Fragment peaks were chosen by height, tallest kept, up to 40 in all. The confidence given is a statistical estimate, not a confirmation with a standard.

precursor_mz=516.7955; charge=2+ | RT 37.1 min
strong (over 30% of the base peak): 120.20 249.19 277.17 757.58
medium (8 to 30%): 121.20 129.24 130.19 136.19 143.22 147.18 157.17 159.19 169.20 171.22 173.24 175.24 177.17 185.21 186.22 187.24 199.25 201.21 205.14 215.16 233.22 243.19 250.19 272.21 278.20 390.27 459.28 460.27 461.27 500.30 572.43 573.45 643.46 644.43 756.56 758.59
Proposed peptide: FELAIGLNR
Probability correct: 99%
Modifications: none | Backbone bonds with an ion: 5 of 8 | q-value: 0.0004 | Taxon: Apis mellifera | Observed mass: 1031.576 Da | Residues whose order the peaks leave open: F1-E2, G6-N8
Assigned peaks: 175.24 y1 +R, 459.28 y4 +GLN, 572.43 y5 +I, 643.46 y6 +A, 756.56 y7 +L, 277.17 b2 +FE, 390.27 b3 +L, 157.17 y1-H2O, 272.21 y2-NH3, 249.19 a2

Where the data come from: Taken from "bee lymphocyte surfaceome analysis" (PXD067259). The sample comes from Apis mellifera. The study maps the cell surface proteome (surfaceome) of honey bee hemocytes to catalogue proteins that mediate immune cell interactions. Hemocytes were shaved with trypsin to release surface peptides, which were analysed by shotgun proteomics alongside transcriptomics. Proteins were digested with trypsin. The spectra come from Orbitrap Exploris 240, and fragmentation was by HCD. Fragment masses are of low resolution, good to about 0.5 m/z.